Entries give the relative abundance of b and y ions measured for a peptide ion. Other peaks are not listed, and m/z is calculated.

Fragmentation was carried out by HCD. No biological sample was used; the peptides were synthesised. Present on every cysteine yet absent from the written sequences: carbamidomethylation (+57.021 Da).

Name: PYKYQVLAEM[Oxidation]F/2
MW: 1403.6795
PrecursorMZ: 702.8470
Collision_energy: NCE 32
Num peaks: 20
166.086 27 y1
261.123 33 b2
313.122 100 y2
389.218 37 b3
390.208 7 b6^2
442.164 13 y3
446.750 2 b7^2
482.269 5 b8^2
513.201 16 y4
546.790 13 b9^2
552.282 23 b4
620.308 6 b10^2
626.285 10 y5
680.340 26 b5
725.354 3 y6
779.409 45 b6
892.493 35 b7
963.530 22 b8
1092.572 20 b9
1144.571 6 y9

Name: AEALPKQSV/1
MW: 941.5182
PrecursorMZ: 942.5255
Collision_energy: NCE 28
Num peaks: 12
201.087 2 b2
272.124 12 b3
333.177 7 y3
385.208 2 b4
461.272 2 y4
482.261 2 b5
558.325 100 y5
610.356 3 b6
671.409 8 y6
738.414 21 b7
742.446 6 y7
825.446 8 b8

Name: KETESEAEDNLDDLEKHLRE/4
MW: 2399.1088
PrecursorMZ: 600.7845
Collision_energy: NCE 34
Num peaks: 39
148.060 42 y1
228.138 10 y5^3
258.145 16 b2
277.656 6 y4^2
304.162 24 y2
341.703 6 y5^2
352.659 5 b6^2
359.193 8 b3
388.177 4 b7^2
406.225 6 y6^2
417.246 30 y3
423.226 2 y10^3
452.698 2 b8^2
461.241 3 y11^3
462.767 22 y7^2
488.235 33 b4
499.583 3 y12^3
510.212 2 b9^2
520.280 38 y8^2
554.305 60 y4
566.276 3 y14^3
575.267 30 b5
577.794 100 y9^2
623.775 2 b11^2
634.336 51 y10^2
682.399 30 y5
691.357 51 y11^2
704.310 68 b6
748.871 81 y12^2
775.347 37 b7
811.442 17 y6
813.392 31 y13^2
848.910 16 y14^2
904.389 7 b8
924.526 8 y7
1019.416 7 b9
1039.553 8 y8
1133.459 4 b10
1154.580 10 y9

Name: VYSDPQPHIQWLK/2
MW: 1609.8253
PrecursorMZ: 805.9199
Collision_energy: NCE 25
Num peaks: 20
147.113 12 y1
260.197 9 y2
263.139 32 b2
350.171 9 b3
446.276 12 y3
465.198 18 b4
573.825 100 y9^2
574.335 44 y4
631.338 15 y10^2
674.854 50 y11^2
687.419 3 y5
690.309 15 b6
756.386 32 y12^2
921.531 71 y7
1037.505 15 b9
1146.642 65 y9
1165.564 12 b10
1261.669 6 y10
1348.701 26 y11
1464.727 9 b12

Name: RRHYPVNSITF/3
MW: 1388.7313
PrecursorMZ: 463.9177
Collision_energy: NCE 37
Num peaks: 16
166.086 100 y1
225.638 2 b3^2
267.134 44 y2
307.169 11 b4^2
313.210 4 b2
355.696 9 b5^2
405.230 27 b6^2
450.268 4 b3
462.252 97 b7^2
505.768 80 b8^2
562.310 9 b9^2
612.833 1 b10^2
613.332 5 b4
809.453 2 b6
923.496 2 b7
1010.528 2 b8

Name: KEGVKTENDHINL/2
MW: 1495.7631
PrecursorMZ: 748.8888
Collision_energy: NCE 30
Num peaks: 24
246.145 14 y2
258.145 8 b2
315.166 3 b3
359.229 7 y3
414.235 12 b4
496.288 12 y4
542.330 11 b5
569.778 98 b10^2
620.320 10 y11^2
626.320 100 b11^2
643.377 2 b6
683.341 72 b12^2
684.841 9 y12^2
725.358 6 y6
772.420 4 b7
854.400 5 y7
886.463 3 b8
955.448 13 y8
1001.490 18 b9
1083.543 13 y9
1138.549 19 b10
1239.633 7 y11
1251.633 5 b11
1368.675 2 y12

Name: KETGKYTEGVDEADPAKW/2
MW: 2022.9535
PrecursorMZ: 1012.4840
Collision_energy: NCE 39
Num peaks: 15
205.097 8 y1
258.145 17 b2
333.192 100 y2
359.193 21 b3
404.229 17 y3
416.214 17 b4
501.282 63 y4
544.309 33 b5
604.793 8 b11^2
616.309 4 y5
707.372 12 b6
808.420 8 b7
937.463 8 b8
994.484 4 b9
1093.552 4 b10

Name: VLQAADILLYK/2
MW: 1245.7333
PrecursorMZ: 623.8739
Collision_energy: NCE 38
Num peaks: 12
147.113 50 y1
213.160 48 b2
310.176 100 y2
341.218 20 b3
423.260 66 y3
536.344 66 y4
649.428 39 y5
764.455 31 y6
835.492 52 y7
906.529 69 y8
1034.588 23 y9
1147.672 5 y10

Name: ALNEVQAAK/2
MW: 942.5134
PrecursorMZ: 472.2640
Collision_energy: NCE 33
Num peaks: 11
147.113 47 y1
185.128 29 b2
218.150 12 y2
289.187 29 y3
299.171 13 b3
417.246 30 y4
436.745 2 y8^2
516.314 34 y5
645.357 28 y6
655.341 7 b6
759.400 100 y7

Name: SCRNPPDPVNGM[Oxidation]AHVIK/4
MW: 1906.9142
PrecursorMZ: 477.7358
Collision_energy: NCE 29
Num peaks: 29
147.113 25 y1
248.070 3 b2
259.611 6 b4^2
260.197 9 y2
308.137 22 b5^2
356.663 10 b6^2
359.265 6 y3
361.199 34 y10^3
386.213 6 y7^2
404.171 9 b3
414.177 14 b7^2
443.234 20 y8^2
462.703 5 b8^2
464.243 18 y13^3
492.768 8 y9^2
496.324 4 y4
512.237 3 b9^2
518.214 100 b4
541.295 84 y10^2
567.361 5 y5
598.808 11 y11^2
615.267 4 b5
647.335 20 y12^2
714.397 3 y6
771.418 11 y7
827.346 25 b7
885.461 24 y8
984.530 3 y9
1081.582 3 y10